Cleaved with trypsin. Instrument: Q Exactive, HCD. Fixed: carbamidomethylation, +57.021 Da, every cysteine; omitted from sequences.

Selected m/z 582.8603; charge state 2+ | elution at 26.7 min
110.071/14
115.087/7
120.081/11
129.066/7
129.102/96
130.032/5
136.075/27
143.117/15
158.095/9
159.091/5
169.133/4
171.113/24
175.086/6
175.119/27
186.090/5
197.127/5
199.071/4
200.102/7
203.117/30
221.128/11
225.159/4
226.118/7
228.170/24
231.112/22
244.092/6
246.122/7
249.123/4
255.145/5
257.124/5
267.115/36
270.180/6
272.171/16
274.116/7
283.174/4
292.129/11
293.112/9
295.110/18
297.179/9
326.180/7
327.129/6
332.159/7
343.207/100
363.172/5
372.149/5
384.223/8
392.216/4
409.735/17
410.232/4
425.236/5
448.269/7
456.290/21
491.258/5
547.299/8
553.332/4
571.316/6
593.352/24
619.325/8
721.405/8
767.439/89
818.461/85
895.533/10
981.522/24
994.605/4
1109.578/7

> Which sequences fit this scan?
GIVKPVLDPAR
Match confidence: 98%

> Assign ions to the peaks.
343.21 is y3 | 767.44 is y7 | 175.12 is y1 | 171.11 is b2 | 143.12 is a2 | 895.53 is y8 | 384.22 is y7^2+ | 448.27 is y8^2+ | 326.18 is y3-NH3 | 270.18 is b3 | 571.32 is y5 | 425.24 is internal PVLD | 994.61 is y9

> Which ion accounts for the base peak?
Peak m/z 343.207 -> y3: the last 3 residues (PAR), charge 1+.